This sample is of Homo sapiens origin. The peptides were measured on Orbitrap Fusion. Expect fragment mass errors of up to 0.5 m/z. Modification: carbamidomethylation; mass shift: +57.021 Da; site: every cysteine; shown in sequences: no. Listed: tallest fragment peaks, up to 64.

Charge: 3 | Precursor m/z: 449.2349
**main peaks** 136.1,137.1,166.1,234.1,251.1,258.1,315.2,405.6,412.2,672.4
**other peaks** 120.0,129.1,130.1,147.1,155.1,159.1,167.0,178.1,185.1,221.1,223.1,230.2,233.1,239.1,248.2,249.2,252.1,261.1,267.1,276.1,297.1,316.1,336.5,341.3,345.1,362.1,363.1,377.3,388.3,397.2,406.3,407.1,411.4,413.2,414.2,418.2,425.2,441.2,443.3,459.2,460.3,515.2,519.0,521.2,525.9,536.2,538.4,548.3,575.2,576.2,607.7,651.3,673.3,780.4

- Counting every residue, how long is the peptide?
  A total of 11 residues.

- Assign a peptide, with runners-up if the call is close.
    IHTGEK[Label:13C(6)15N(2)]PYPCK[Label:13C(6)15N(2)]: 0.99

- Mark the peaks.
  137.1,y1-H2O+
412.2,y3+
136.1,immonium Y
251.1,b2+
258.1,b7+++
672.4,y5+
315.2,y2+
233.1,b2-H2O+
155.1,y1+
575.2,y4+
548.3,y9++
413.2,y3+ iso1
223.1,a2+
336.5,y5++
538.4,b5+
377.3,b7-H2O++
576.2,y4+ iso1
673.3,y5+ iso1

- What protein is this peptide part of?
  DNA-binding protein REPIN1 (REPIN1, Q9BWE0), residues 285 to 295.

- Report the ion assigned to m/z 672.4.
  That peak, m/z 672.4, is y5+: the last 5 residues (PYPCK), charge 1+.

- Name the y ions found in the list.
  y1, y2, y3, y4, y5 and y9.

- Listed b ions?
  b2, b5 and b7.